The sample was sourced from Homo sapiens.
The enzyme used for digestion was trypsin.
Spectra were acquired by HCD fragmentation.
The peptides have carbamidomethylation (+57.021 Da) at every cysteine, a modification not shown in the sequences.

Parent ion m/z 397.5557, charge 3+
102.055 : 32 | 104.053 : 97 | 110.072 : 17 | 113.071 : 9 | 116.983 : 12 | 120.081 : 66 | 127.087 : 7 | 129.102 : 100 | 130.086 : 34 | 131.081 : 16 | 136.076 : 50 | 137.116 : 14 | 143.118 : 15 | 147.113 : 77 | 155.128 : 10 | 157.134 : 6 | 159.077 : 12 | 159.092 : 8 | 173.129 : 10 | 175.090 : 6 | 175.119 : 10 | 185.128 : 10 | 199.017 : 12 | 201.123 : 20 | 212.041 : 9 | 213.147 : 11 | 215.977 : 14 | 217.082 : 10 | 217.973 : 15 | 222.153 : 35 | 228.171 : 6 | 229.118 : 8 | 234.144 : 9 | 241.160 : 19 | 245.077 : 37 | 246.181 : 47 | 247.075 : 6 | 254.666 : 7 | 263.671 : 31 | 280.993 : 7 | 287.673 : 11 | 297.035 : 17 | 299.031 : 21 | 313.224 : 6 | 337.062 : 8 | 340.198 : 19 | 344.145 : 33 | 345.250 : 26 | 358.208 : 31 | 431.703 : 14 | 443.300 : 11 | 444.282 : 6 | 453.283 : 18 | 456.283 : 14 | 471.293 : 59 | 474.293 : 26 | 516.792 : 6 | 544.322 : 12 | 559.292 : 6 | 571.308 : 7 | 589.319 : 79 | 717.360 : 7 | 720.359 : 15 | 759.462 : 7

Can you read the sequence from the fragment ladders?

Precursor at m/z 397.5557 and 3+, hence neutral mass 1189.645 Da.

From the C-terminus, the y series, with water plus one proton (19.018) as its origin:
y1 147.113: +128.095 = K
y2 246.181: +99.068 = V
y3 345.250: +99.069 = V
y4 474.293: +129.043 = E
y5 589.319: +115.026 = D
y6 720.359: +131.040 = M
Gap from the last y ion to MH+: 470.29 = residues left unassigned

b series, N-terminal end first, starting from the mass of a proton (1.007):
b2 159.077: +158.070 = a gap that fits A + S, or G + T (order open)
b4 358.208: +199.131 = a gap that fits A + K (order open)
b5 471.293: +113.085 = L/I
b7 717.360: +246.067 = a gap that fits D + M (order open)

From these steps alone: [158.070][199.131]LMDEVVK. Mass does not tell L from I, so L stands for either.

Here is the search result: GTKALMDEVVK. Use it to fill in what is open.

Gap 158.070 -> GT (158.069)
Gap 199.131 -> KA (199.132)
Calculated mass 1189.638 Da; observed 1189.645 Da.

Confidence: very high, 99%
Ion assignments: 129.102 y1-H2O; 104.053 immonium M; 589.319 y5; 147.113 y1; 471.293 b5; 246.181 y2; 245.077 int. DE; 130.086 y1-NH3; 344.145 int. DEV; 102.055 immonium E; 358.208 b4; 474.293 y4; 345.250 y3; 201.123 int. EV-CO; 340.198 b4-H2O; 453.283 b5-H2O; 131.081 a2; 720.359 y6; 456.283 y4-H2O; 159.077 b2; 443.300 a5; 185.128 int. AL; 217.082 int. DE-CO; 173.129 y3 2+; 229.118 int. EV; 717.360 b7; 571.308 y5-H2O; 157.134 int. AL-CO; 228.171 y2-H2O; 313.224 int. KAL; 247.075 int. MD; 516.792 y9 2+